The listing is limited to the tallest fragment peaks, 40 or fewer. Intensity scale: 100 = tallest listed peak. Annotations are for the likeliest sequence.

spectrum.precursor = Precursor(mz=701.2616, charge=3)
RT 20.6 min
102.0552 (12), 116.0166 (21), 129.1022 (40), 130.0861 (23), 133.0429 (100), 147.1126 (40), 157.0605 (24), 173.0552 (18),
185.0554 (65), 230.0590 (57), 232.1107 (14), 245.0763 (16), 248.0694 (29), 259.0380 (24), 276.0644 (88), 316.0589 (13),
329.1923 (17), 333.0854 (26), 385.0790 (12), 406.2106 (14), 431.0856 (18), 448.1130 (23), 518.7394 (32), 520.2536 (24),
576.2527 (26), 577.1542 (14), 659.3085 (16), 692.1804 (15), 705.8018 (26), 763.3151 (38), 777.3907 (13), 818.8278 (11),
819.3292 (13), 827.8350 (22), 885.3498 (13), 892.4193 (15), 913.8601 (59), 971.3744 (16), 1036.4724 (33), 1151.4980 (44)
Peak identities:
102.0552: immonium E
129.1022: y1-H2O
130.0861: y1-NH3
133.0429: a1
147.1126: y1
173.0552: internal DG
245.0763: internal DE
248.0694: a2
276.0644: b2
333.0854: b3
406.2106: y3
448.1130: b4
518.7394: y9²⁺
520.2536: y4
576.2527: y10²⁺
577.1542: b5
692.1804: b6
705.8018: y12²⁺
763.3151: y13²⁺
777.3907: y6
818.8278: y14-H2O²⁺
819.3292: y14-NH3²⁺
827.8350: y14²⁺
885.3498: y15²⁺
892.4193: y7
913.8601: y16²⁺
971.3744: y17²⁺
1036.4724: y9
1151.4980: y10
Possible identities: {"C(+57.02)DGDEDC(+57.02)VDGSDEKNC(+57.02)VK": "very high, 99%"}
Elemental formula: C78H124N24O38S3
Precursor error: -1.9 ppm
Explained intensity: 75%
Cleavages seen: 13 of 17
Source protein: Very low-density lipoprotein receptor (VLDLR, P98155)
Organism: Homo sapiens
Measured neutral mass: 2100.763 Da

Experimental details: The material is from Homo sapiens. Protease for the digest: trypsin. Acquired with HCD fragmentation.